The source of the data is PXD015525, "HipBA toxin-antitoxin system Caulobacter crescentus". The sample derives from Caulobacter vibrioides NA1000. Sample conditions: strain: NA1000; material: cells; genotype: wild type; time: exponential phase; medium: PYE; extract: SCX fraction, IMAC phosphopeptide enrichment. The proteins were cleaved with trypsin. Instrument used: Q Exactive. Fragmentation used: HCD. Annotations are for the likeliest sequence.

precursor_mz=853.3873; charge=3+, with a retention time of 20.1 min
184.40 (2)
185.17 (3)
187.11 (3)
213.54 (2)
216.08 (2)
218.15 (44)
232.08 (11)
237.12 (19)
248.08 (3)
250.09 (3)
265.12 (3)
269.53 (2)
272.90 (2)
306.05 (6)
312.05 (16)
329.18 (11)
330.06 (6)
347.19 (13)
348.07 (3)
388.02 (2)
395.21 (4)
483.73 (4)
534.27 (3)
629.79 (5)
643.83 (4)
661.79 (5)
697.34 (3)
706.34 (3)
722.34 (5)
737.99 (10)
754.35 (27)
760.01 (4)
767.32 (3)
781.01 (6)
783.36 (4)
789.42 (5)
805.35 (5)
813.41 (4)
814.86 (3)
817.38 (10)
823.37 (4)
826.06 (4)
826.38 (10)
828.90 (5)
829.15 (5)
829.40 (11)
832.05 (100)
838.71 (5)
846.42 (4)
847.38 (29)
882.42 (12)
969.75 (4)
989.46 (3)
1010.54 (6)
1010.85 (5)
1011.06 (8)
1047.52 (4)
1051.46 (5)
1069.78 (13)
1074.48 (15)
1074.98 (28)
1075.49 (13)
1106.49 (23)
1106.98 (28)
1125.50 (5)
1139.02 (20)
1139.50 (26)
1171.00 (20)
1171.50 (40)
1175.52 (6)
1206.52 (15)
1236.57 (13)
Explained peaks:
* 218.15 = y2 +AK
* 347.19 = y3 +E
* 767.32 = y7
* 1051.46 = y9 +HF
* 661.79 = y11++ +RD
* 826.38 = y14++ +TLD
* 265.12 = b2 +TY
* 1236.57 = b10
* 754.35 = b12++ +RD
* 1106.49 = b18++
* 1171.00 = b19++ +E
* 1206.52 = b20++ +A
* 329.18 = y3-H2O
* 629.79 = y11-CH4SO++
* 1074.48 = y18-NH3++
* 1139.02 = y19-NH3++
* 237.12 = a2
* 832.05 = precursor-CH4SO+++
* 847.38 = precursor-H2O+++
* 1074.98 = y18-NH3++ iso1
* 1171.50 = b19++ iso1
What it could be:
  TYEEVERTLDRDHFM[Oxidation]SADEAK - 0.90
Mods: oxidation on M15 | Theoretical neutral mass: 2557.1391 Da | Mass error: +0.4 ppm | Matched intensity: 59% | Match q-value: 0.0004 | Protein match: ATP-dependent Clp protease proteolytic subunit (clpP, B8GX16) | Location: 169-189 | Precursor neutral mass: 2557.140 Da | Order not fixed by the main ion series: T1-Y2, E3-R7, T8-D10, R11-D12, H13-F14, M15-D18